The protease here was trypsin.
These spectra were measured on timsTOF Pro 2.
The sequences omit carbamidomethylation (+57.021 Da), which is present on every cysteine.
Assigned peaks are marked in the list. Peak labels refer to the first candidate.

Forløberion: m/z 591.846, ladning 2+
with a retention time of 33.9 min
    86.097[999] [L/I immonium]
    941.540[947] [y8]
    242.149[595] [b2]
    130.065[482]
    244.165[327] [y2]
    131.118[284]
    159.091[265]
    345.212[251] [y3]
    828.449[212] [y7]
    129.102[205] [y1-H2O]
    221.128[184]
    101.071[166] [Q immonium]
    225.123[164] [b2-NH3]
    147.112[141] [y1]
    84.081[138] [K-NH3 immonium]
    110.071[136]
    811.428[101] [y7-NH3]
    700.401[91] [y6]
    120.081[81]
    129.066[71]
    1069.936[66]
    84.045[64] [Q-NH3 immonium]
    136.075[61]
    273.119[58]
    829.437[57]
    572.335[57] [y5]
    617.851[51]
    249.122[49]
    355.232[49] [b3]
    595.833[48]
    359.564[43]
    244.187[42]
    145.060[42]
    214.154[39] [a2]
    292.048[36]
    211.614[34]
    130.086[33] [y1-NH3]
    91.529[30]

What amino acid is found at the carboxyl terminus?
K, lysine.

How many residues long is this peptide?
Residue count: 10.

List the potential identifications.
IQIQQNITPK
Confidence: 99%

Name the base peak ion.
mz=86.097; ion=L/I immonium; description=the immonium ion of leucine or isoleucine